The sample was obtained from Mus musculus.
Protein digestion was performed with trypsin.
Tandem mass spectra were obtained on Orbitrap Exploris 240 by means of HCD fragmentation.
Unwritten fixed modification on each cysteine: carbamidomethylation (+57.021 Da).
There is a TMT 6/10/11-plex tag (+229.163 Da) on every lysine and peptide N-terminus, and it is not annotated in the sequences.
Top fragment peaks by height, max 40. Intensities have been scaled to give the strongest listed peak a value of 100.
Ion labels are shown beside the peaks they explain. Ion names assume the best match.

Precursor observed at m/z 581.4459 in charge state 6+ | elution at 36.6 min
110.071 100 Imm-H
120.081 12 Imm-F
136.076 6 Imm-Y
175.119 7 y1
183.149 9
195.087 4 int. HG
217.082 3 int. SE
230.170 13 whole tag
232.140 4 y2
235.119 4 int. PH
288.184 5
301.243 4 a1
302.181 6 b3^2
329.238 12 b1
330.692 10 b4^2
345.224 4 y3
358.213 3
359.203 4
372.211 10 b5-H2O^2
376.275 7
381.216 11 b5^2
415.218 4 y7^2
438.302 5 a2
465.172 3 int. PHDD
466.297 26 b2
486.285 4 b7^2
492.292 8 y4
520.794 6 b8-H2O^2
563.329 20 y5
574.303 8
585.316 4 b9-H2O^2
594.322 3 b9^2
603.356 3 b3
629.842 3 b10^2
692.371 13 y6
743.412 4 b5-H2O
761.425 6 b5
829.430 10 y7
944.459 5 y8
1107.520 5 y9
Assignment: VHHGTPLSEAPHDDAHGNFQYDHEAFLGR
Est. probability: 0.99
Lower-ranked matches: none close
Molecular formula: C151[13C]4H220N45[15N]O47
Mass error: -0.7 ppm
Share of listed intensity explained: 91%
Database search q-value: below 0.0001
Neutral mass: 3482.632 Da